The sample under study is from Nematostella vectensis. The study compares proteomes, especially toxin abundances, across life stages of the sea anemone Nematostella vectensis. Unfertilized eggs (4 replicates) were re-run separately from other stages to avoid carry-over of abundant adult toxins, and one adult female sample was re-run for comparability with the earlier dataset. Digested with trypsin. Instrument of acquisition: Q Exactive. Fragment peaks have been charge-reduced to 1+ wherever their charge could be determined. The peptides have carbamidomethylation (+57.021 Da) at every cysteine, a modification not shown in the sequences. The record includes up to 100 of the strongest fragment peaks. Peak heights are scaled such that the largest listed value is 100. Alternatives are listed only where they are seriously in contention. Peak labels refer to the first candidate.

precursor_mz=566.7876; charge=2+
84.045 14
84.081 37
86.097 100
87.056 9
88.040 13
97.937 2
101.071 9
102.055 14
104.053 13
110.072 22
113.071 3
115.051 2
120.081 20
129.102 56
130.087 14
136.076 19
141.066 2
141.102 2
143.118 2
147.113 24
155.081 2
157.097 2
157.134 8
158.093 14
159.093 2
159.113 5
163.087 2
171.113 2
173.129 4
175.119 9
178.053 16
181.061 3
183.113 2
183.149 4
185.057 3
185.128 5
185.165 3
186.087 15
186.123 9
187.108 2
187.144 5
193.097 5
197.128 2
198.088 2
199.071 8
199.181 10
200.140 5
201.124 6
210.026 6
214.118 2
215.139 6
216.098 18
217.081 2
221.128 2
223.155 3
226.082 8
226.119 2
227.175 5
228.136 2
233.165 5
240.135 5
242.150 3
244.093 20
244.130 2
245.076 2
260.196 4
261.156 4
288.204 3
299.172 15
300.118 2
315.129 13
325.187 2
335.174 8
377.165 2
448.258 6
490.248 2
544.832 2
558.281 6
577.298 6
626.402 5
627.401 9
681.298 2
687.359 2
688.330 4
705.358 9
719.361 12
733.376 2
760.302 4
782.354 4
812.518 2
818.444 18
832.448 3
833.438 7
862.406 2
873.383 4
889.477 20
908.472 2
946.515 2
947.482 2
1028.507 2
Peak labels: 147.113 y1 +K; 335.174 y3 +GM; 448.258 y4 +L; 577.298 y5 +E; 705.358 y6 +Q; 818.444 y7 +L; 889.477 y8 +A; 244.093 b2 +NE; 315.129 b3 +A; 129.102 y1-H2O; 130.087 y1-NH3; 688.330 y6-NH3; 226.082 b2-H2O; 87.056 a1; 216.098 a2; 84.045 Imm-E-H2O; 84.081 Imm-K-NH3; 86.097 Imm-L/I; 101.071 Imm-Q; 102.055 Imm-E; 104.053 Imm-M
Putative peptide: NEALQELGMK
Probability: 99%
Modified residues: none
Molecular formula: C47H81N13O17S
Calculated mass: 1131.5594 Da
Precursor mass error: +1.1 ppm
Matched intensity: 51%
Bond coverage: 7 of 9
Source protein: Serpin domain-containing protein (NEMVEDRAFT_v1g122048, A7SKW7)
Residues: 275-284
Organism: Nematostella vectensis
Precursor neutral mass: 1131.561 Da
Termini: one end was not made by the enzyme